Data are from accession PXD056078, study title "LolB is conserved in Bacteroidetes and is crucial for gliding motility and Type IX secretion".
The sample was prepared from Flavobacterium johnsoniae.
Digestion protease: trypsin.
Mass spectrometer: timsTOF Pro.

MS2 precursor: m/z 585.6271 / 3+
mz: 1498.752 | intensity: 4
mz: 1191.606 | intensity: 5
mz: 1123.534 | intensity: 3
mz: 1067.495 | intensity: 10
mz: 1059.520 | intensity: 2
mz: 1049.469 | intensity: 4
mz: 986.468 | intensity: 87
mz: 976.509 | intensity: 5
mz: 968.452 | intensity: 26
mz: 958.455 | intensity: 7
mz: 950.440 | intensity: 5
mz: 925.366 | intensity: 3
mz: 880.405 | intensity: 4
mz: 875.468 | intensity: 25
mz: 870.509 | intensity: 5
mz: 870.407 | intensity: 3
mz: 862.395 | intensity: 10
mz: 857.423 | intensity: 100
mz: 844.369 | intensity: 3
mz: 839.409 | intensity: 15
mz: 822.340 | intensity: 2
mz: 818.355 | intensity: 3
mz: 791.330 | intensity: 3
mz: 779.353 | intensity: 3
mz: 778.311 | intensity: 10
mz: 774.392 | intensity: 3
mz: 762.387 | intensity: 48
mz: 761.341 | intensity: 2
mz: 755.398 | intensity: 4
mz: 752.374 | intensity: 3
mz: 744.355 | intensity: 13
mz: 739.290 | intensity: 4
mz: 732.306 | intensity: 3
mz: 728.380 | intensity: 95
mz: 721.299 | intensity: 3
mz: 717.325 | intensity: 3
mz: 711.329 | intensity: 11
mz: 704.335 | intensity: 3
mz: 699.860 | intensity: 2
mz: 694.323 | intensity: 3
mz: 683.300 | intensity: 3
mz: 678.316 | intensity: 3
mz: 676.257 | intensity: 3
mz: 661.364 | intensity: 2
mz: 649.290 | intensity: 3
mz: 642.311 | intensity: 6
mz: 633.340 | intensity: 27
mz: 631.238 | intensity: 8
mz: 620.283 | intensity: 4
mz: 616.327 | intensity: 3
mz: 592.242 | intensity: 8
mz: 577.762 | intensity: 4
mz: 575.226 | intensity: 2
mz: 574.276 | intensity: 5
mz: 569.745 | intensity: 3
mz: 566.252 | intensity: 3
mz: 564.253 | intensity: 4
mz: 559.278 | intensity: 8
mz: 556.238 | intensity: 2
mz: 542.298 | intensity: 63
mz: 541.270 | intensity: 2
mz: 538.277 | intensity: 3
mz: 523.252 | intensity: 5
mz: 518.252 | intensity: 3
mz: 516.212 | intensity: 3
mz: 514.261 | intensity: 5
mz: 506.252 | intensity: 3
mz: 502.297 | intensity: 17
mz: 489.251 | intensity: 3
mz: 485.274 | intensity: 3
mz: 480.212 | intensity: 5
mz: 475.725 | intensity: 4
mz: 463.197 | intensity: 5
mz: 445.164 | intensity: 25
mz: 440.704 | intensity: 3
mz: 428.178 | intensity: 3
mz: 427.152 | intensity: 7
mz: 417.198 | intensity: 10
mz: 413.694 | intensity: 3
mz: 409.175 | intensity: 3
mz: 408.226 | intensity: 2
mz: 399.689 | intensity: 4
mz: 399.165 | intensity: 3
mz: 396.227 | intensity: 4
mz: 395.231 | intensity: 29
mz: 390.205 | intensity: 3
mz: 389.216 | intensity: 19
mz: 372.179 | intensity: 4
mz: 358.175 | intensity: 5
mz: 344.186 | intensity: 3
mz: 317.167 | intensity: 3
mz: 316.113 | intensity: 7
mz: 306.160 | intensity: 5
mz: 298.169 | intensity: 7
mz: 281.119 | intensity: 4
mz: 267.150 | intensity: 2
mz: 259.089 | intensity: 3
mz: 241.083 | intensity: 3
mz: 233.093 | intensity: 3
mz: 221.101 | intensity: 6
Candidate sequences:
1. GYTLENTTIEMLGNAK (prob. 0.99)
Modified residues: none; Precursor mass error: +2.2 ppm; Intensity explained: 18%; Cleavages seen: 8 of 15; Protein's organism: Flavobacterium johnsoniae; Order not fixed by the main ion series: G1-E5, G13-K16
Ion assignments:
317.17  y6++
389.22  y4+
485.27  y5-NH3+
502.30  y5+
633.34  y6+
678.32  b6+
761.34  b7-H2O+
762.39  y7+
779.35  b7+
862.40  b8-H2O+
875.47  y8+
880.41  b8+
976.51  y9+
1191.61  y11+